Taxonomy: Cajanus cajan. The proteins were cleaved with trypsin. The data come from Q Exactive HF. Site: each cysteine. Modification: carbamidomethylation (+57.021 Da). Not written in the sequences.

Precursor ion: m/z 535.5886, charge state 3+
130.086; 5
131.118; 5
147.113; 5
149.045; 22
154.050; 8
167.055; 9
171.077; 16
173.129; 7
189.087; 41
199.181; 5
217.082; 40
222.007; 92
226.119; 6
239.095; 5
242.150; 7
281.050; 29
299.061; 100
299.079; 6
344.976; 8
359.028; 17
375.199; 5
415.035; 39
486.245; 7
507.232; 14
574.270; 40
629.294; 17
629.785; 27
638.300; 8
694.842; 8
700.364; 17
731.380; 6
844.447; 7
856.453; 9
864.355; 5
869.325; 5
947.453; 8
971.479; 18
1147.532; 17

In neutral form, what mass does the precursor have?
From (m/z − 1.00728) × 3 we get 1603.744 Da.

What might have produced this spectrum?
SEIQAETDREAGGNK
Probability correct: 0.99

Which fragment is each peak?
130.09 y1-NH3, 147.11 y1, 189.09 a2, 217.08 b2, 375.20 y4, 507.23 b9-NH3^2, 574.27 y11^2, 629.29 y12-H2O^2, 629.79 y12-NH3^2, 638.30 y12^2, 694.84 y13^2, 731.38 y7, 947.45 y9, 1147.53 y11

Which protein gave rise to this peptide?
Dynamin-related protein 3A (KK1_023623, A0A151T2E2), residues 107 to 121.

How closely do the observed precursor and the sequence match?
+0.1 ppm, based on a calculated m/z of 535.5885.

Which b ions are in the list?
b2.

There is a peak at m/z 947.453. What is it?
Assignment for m/z 947.453: y9, i.e. the last 9 residues (TDREAGGNK), charge 1+.